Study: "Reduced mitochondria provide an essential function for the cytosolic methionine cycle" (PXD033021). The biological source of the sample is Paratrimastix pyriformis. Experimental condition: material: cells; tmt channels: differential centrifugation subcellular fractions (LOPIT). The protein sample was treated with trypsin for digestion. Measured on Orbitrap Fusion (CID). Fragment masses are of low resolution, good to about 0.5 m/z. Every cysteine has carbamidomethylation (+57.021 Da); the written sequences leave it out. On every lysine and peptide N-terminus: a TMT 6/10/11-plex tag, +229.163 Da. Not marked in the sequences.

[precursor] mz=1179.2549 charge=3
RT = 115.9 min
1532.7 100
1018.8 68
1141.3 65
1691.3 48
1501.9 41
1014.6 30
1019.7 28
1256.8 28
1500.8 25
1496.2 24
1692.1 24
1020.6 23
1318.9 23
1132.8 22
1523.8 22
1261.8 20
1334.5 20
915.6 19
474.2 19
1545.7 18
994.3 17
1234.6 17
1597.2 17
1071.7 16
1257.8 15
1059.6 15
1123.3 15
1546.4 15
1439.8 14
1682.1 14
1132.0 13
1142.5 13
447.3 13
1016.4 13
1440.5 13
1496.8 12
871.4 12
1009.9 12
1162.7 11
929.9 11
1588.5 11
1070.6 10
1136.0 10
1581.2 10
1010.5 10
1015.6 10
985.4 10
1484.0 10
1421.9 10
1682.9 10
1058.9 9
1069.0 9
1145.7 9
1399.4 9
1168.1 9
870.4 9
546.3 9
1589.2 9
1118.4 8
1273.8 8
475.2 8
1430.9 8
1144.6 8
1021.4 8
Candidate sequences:
- DEPGLEAEADEDKEEFEENQNLVAK, 0.99
Modified residues: only the fixed ones | Formula: C143[13C]12H242N33[15N]3O57 | Calculated monoisotopic mass: 3534.7458 Da | Precursor error: -0.8 ppm | Intensity explained: 31% | Bonds covered: 11 of 24 | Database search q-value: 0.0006 | Organism: Paratrimastix pyriformis | Neutral mass: 3534.743 Da | Residues whose order the peaks leave open: D1-E2, P3-E6, A7-E8, A9-D12, E15-F16, E18-L22
Assigned peaks:
1532.7	y11-NH3
1018.8	y13(2+)
1256.8	b10 or y9-NH3
1500.8	b12
1496.2	b22(2+)
474.2	b2
994.3	b14(2+)
447.3	y2
929.9	b13(2+)
1070.6	b8
1581.2	b24(2+)
870.4	b6
546.3	y3
1273.8	y9
1144.6	y8